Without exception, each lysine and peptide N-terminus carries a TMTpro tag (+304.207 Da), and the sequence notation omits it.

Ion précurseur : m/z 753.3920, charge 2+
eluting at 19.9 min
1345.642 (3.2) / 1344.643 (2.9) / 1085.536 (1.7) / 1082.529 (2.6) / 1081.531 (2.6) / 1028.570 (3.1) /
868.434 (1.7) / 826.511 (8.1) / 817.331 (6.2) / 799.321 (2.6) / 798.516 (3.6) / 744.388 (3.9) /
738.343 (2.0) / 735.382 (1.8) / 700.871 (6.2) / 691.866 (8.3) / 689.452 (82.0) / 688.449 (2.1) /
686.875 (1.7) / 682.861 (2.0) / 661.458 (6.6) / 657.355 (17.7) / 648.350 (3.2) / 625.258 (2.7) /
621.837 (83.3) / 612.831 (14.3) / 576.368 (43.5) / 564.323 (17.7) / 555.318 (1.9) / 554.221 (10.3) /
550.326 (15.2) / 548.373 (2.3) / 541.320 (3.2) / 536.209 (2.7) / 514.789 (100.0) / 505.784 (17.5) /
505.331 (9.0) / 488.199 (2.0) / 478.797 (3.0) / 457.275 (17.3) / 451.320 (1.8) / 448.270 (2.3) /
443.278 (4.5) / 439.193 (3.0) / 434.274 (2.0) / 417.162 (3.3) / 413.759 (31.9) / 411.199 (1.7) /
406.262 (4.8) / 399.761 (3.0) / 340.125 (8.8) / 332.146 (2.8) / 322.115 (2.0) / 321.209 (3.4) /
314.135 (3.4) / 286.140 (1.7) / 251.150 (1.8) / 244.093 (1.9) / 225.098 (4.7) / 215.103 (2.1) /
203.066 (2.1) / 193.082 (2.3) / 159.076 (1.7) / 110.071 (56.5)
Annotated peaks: 193.082 y_2; 817.331 y_8; 406.262 b_1; 505.331 b_2; 576.368 b_3; 689.452 b_4; 826.511 b_5; 457.275 b_6(2+); 1028.570 b_7; 514.789 b_7(2+); 564.323 b_8(2+); 621.837 b_9(2+); 657.355 b_10(2+); 700.871 b_11(2+); 799.321 y_8-18; 448.270 b_6-18(2+); 505.784 b_7-18(2+); 555.318 b_8-18(2+); 612.831 b_9-18(2+); 648.350 b_10-18(2+); 691.866 b_11-18(2+); 548.373 a_3; 661.458 a_4; 798.516 a_5; 744.388 p-18(2+); 159.076 int. AS; 203.066 int. SD; 215.103 int. DV; 225.098 int. HS; 251.150 int. IH; 286.140 int. VDA; 322.115 int. HSD-18; 340.125 int. HSD; 417.162 int. SDVD; 439.193 int. HSDV; 110.071 immonium H
Best candidate: TVAIHSDVDASS [confident, 99%]
Mods: only the fixed ones
Formula: C57[13C]7H105N15[15N]2O24
Monoisotopic mass: 1504.7694 Da
Precursor mass error: +0.0 ppm
Matched intensity: 82%
Cleavages seen: 11 of 11
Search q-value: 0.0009
Protein's organism: Mus musculus
Observed mass: 1504.769 Da
Stretches of unproven order: none

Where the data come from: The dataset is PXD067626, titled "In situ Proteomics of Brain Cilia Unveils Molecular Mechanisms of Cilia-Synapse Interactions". organism=Mus musculus. Sample details: extract: streptavidin-enriched biotinylated proteins; fraction: fraction 2. The sample was digested using trypsin. Dissociation method: HCD.